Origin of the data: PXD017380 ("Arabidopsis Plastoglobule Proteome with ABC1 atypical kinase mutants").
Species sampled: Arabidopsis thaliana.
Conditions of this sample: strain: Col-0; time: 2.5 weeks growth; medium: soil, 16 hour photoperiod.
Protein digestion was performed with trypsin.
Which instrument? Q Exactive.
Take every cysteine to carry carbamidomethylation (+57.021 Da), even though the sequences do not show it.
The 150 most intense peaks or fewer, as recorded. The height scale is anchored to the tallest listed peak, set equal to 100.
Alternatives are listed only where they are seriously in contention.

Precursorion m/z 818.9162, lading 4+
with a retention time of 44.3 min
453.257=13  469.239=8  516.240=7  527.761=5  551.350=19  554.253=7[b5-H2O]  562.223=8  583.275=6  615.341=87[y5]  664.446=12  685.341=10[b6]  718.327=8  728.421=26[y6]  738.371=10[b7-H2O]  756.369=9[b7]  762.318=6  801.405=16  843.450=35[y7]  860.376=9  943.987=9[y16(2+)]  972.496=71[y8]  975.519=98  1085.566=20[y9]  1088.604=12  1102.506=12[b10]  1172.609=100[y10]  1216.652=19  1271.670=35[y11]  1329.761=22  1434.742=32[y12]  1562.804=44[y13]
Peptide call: ELVDDLAM[+15.9949]QAVANPQVQYVSIEDIPEEIK
P(correct): 90%
Mods: oxidation on M8 | Elemental formula: C143H230N34O51S | Precursor error: +5.7 ppm | Share of listed intensity explained: 65% | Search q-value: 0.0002